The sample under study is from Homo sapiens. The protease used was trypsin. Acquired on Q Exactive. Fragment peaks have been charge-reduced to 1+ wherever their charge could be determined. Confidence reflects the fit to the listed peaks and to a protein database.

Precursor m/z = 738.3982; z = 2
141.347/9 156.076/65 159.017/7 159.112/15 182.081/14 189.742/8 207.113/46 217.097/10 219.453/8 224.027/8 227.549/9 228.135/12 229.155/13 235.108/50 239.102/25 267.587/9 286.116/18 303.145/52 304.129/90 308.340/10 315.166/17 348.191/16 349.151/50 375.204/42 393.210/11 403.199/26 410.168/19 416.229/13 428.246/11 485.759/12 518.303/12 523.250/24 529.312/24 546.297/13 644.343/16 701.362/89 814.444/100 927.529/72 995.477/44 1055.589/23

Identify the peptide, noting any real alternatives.
FSSVQLLGDLLFH
Match confidence: almost certain

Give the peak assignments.
- y1, 156.076
- a2, 207.113
- b2-H2O, 217.097
- internal VQ, 228.135
- b2, 235.108
- y2, 303.145
- b3-H2O, 304.129
- internal SVQ, 315.166
- b4-H2O, 403.199
- y3, 416.229
- y4, 529.312
- y5, 644.343
- y6, 701.362
- y7, 814.444
- y8, 927.529
- y9, 1055.589

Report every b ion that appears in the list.
b2.

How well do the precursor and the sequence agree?
Taking 738.3983 as the calculated m/z, the error equals -0.1 ppm.